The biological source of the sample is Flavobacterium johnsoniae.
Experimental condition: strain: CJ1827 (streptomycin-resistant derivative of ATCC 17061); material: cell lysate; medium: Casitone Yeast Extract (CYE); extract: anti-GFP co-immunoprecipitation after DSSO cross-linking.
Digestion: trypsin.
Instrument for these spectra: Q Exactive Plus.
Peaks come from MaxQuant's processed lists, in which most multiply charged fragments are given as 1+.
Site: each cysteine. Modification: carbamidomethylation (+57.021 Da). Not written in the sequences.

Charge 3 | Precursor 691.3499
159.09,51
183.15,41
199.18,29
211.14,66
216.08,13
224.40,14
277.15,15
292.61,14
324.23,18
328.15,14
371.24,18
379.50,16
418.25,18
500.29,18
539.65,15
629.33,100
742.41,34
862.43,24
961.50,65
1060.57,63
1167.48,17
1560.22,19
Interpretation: IIELM(ox)EAVDNWIEEPVR (prob. 0.90)
Modified residues: oxidation on M5 | Chemical formula: C92H146N22O30S | Error: -0.8 ppm | Intensity explained: 37% | From protein: Elongation factor Tu (tuf, A5FIJ9) | Measured neutral mass: 2071.028 Da | Order not fixed by the main ion series: I1-W11, P15-R17
Fragment assignments: imm W (159.09), a2+ (199.18), y3+ (371.24), y4+ (500.29), y5+ (629.33), y6+ (742.41)